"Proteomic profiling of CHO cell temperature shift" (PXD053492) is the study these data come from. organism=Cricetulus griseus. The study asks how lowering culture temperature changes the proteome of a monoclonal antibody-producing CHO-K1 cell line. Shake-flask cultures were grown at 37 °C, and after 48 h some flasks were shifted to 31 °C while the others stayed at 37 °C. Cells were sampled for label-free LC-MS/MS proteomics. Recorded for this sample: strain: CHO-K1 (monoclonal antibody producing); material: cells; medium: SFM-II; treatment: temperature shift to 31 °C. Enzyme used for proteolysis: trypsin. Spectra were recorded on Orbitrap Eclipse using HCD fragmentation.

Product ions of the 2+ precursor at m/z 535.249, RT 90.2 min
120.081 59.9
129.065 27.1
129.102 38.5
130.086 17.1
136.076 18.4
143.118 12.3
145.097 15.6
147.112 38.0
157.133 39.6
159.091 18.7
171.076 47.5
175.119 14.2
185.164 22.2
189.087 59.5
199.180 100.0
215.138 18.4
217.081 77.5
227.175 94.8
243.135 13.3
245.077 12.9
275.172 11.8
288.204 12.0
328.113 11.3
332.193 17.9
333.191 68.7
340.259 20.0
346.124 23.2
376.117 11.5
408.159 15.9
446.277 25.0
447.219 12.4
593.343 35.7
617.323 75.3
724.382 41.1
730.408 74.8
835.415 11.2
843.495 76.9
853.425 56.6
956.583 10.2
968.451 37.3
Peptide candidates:
- TDEMFLWK (prob. 0.90)
Theoretical neutral mass: 1068.4950 Da | Share of listed intensity explained: 47% | Backbone bonds with an ion: 7 of 7 | Precursor neutral mass: 1068.483 Da | Order not fixed by the main ion series: none
Peak annotations:
120.081 59.9 "immonium F"
129.065 27.1 "unassigned"
129.102 38.5 "y1-H2O+"
130.086 17.1 "y1-NH3+"
136.076 18.4 "unassigned"
143.118 12.3 "unassigned"
145.097 15.6 "unassigned"
147.112 38.0 "y1+"
157.133 39.6 "unassigned"
159.091 18.7 "immonium W"
171.076 47.5 "unassigned"
175.119 14.2 "unassigned"
185.164 22.2 "unassigned"
189.087 59.5 "a2+"
199.180 100.0 "unassigned"
215.138 18.4 "unassigned"
217.081 77.5 "b2+"
227.175 94.8 "unassigned"
243.135 13.3 "unassigned"
245.077 12.9 "int(DE)"
275.172 11.8 "unassigned"
288.204 12.0 "unassigned"
328.113 11.3 "b3-H2O+"
332.193 17.9 "unassigned"
333.191 68.7 "y2+"
340.259 20.0 "unassigned"
346.124 23.2 "b3+"
376.117 11.5 "int(DEM)"
408.159 15.9 "int(EMF)"
446.277 25.0 "y3+"
447.219 12.4 "unassigned"
593.343 35.7 "y4+"
617.323 75.3 "unassigned"
724.382 41.1 "y5+"
730.408 74.8 "unassigned"
835.415 11.2 "y6-H2O+"
843.495 76.9 "unassigned"
853.425 56.6 "y6+"
956.583 10.2 "unassigned"
968.451 37.3 "y7+"
Looks chimeric with: ILILGLDGAGK, 2+, precursor 535.33. Ions: b2+ 227.175, y3+ 275.172, y4+ 332.193, b3+ 340.259, y5+ 447.219, y7+ 617.323, y8+ 730.408, y9+ 843.495